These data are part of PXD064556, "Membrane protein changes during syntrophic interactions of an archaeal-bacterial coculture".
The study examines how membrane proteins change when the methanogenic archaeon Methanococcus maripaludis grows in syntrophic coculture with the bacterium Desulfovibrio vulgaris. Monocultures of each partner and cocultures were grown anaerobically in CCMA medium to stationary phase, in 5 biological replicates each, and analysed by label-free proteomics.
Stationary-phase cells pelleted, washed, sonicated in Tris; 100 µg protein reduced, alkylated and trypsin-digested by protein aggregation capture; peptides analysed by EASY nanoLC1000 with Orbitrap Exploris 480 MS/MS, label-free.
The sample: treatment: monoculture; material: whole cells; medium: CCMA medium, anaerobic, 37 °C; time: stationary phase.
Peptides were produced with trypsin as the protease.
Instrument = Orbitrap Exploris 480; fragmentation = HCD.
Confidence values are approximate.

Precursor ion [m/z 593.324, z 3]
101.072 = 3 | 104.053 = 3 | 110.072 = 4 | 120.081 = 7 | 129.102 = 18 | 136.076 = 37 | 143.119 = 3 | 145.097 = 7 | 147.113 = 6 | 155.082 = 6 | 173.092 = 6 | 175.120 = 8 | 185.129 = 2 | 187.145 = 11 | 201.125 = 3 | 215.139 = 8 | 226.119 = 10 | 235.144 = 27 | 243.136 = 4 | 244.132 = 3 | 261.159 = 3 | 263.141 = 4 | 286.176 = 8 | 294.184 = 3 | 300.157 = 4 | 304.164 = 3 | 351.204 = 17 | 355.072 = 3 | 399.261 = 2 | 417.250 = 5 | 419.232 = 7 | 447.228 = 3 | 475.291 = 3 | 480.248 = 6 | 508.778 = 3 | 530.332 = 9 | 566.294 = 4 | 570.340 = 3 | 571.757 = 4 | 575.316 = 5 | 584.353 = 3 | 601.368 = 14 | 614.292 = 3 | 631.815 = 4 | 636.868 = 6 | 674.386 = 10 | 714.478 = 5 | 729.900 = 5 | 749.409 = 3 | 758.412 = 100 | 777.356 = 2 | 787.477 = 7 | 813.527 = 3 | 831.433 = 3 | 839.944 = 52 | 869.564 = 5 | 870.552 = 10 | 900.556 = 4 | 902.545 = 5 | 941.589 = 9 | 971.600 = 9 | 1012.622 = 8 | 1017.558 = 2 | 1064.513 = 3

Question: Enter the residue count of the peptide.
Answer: It contains 16 residues.

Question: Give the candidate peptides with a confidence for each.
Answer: VYGADRVDTSLALLER [0.99]

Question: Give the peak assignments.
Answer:
- y1 +R, 175.120
- y2 +E, 304.164
- y3 +L, 417.250
- y4 +L, 530.332
- y5 +A, 601.368
- y8 +TSL, 902.545
- y9 +D, 1017.558
- y11++ +RV, 636.868
- y13++ +AD, 729.900
- y14++ +G, 758.412
- y15++ +Y, 839.944
- b2 +VY, 263.141
- b10, 1064.513
- y14-H2O++, 749.409
- y15-NH3++, 831.433
- a2, 235.144
- int. LA, 185.129
- int. SL, 201.125
- int. LE-CO, 215.139
- int. LE, 243.136
- imm(Y), 136.076